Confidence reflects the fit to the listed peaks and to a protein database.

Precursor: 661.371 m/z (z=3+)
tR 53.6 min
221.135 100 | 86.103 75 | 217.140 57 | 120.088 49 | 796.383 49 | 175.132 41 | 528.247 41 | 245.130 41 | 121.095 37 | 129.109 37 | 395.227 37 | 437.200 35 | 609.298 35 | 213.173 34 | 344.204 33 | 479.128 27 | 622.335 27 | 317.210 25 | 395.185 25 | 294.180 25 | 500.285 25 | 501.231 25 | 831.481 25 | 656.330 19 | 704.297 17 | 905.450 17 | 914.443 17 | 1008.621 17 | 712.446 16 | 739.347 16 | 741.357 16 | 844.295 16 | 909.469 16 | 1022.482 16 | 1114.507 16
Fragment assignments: 294.180 = y2 +FK, 395.227 = y3 +T, 796.383 = y7, 909.469 = y8 +I, 500.285 = b5-H2O, 712.446 = b7-H2O
Sequences that fit:
  TFIVGLVPFVIGNETTFK - 60%
  other - 40%

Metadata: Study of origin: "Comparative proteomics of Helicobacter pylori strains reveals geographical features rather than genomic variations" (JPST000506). The sample: organism: Helicobacter pylori. Cleaved with trypsin.